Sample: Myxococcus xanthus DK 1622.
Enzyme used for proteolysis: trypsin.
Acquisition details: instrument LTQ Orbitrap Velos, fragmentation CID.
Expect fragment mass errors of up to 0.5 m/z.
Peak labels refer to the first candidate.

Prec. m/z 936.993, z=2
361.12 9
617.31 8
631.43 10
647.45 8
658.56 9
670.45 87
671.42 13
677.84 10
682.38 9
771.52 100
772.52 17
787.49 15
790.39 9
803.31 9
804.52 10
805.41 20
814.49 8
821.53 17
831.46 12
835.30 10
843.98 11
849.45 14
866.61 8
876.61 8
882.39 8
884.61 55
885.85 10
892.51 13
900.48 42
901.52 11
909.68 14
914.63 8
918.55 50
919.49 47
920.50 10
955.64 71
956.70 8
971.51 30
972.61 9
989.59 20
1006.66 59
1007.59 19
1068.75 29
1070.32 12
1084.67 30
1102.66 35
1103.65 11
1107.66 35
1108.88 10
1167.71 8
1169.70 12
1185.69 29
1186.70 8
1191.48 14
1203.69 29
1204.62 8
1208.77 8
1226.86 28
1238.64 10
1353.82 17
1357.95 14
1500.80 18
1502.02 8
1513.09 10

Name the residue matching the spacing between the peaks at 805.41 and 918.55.
Observed 113.14, residue mass 113.08, matched to leucine or isoleucine (L/I).

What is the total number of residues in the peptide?
18 amino acid residues.

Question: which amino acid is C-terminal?
R = arginine.

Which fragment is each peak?
b6 647.45
y6 670.45
y6 13C 671.42
y7 771.52
y7 13C 772.52
b8-H2O 787.49
b8 805.41
y8-H2O 866.61
y8 884.61
b9-H2O 900.48
b9-H2O 13C 901.52
b9 918.55
y9 955.64
y9 13C 956.70
b10-H2O 971.51
b10-H2O 13C 972.61
b10 989.59
y10 1068.75
b11-H2O 1084.67
b11 1102.66
b11 13C 1103.65
y11 1169.70
b12-H2O 1185.69
b12 1203.69
b12 13C 1204.62
y12-H2O 1208.77
y12 1226.86
y13 1357.95

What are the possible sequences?
1. AEDSLMGTLALTPLVADR (confidence 99%)

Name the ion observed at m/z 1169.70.
The ion y11 accounts for m/z 1169.70: the last 11 residues (TLALTPLVADR), charge 1+.

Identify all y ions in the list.
y6, y7, y8, y9, y10, y11, y12 and y13.